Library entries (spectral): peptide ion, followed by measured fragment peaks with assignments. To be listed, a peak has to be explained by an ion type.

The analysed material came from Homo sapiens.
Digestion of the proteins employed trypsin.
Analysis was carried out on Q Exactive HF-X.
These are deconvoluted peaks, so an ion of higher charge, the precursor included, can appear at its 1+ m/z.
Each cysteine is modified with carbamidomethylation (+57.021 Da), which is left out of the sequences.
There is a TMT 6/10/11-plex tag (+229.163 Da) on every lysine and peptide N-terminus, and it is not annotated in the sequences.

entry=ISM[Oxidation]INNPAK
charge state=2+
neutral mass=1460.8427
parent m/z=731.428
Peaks
230.171 100 [cleaved tag]
544.367 41 [y3]
376.277 28 [y1]
315.260 27 [a1]
343.255 26 [b1]
854.496 17 [b6-CH4SO]
1461.858 17 [precursor]
430.288 16 [b2]
1055.609 14 [y8-CH4SO]
772.454 11 [y5]
513.325 10 [b3-CH4SO]
740.453 9 [b5-CH4SO]
658.410 9 [y4]
626.409 7 [b4-CH4SO]
402.292 6 [a2]
885.540 5 [y6]
968.576 4 [y7-CH4SO]
ID confidence: 0.99

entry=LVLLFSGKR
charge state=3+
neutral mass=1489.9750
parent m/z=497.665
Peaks
230.171 100 [cleaved tag]
120.081 76 [Imm-F]
555.409 60 [b3]
442.324 49 [b2]
343.255 32 [b1]
668.493 29 [b4]
175.120 29 [y1]
1148.740 28 [y8]
1049.670 21 [y7]
659.405 21 [y4-NH3]
823.502 19 [y5]
315.260 16 [a1]
806.476 14 [y5-NH3]
572.373 11 [y3-NH3]
936.586 10 [y6]
112.087 8 [Imm-R-NH3]
414.329 6 [a2]
919.560 6 [y6-NH3]
ID confidence: 0.99

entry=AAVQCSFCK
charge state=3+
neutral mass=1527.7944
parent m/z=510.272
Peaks
230.171 100 [cleaved tag]
471.315 98 [b3]
372.245 88 [b2]
536.308 73 [y2]
376.277 59 [y1]
120.081 57 [Imm-F]
599.373 40 [b4]
133.043 28 [Imm-C(cam)]
683.376 25 [y3]
101.071 23 [Imm-Q]
301.208 21 [b1]
443.319 15 [a3]
770.409 11 [y4]
344.250 10 [a2]
571.378 7 [a4]
273.213 6 [a1]
759.404 6 [b5]
828.425 5 [b6-H2O]
731.411 4 [a5]
846.435 4 [b6]
930.437 3 [y5]
ID confidence: 0.99

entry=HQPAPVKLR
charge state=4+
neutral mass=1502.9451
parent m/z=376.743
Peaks
841.584 100 [y5]
230.171 77 [cleaved tag]
367.230 59 [b1]
495.289 31 [b2]
1009.675 30 [y7]
912.621 27 [y6]
175.119 26 [y1]
248.148 24 [b2^2+]
101.071 20 [Imm-Q]
110.071 16 [Imm-H]
339.235 15 [a1]
184.119 15 [b1^2+]
554.387 14 [int. PVK]
141.103 10 [int. PA-CO]
169.134 10 [int. PV-CO]
744.531 7 [y4]
169.098 7 [int. PA]
824.559 7 [y5-NH3]
323.680 5 [b4-NH3^2+]
1120.710 4 [y8-NH3]
645.462 4 [y3]
112.087 4 [Imm-R-NH3]
467.294 4 [a2]
158.093 3 [y1-NH3]
288.204 3 [y2]
895.595 2 [y6-NH3]
628.436 2 [y3-NH3]
197.129 2 [int. PV]
ID confidence: 0.99

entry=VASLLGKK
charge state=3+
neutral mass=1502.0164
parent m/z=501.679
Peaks
230.171 100 [cleaved tag]
376.277 29 [y1]
459.314 26 [a3]
329.240 18 [b1]
1174.795 17 [y7]
301.244 13 [a1]
487.309 11 [b3]
790.558 7 [y3]
600.393 7 [b4]
1103.758 7 [y6]
400.277 6 [b2]
903.642 6 [y4]
713.478 5 [b5]
1016.725 3 [y5]
1127.757 3 [b7]
ID confidence: 0.99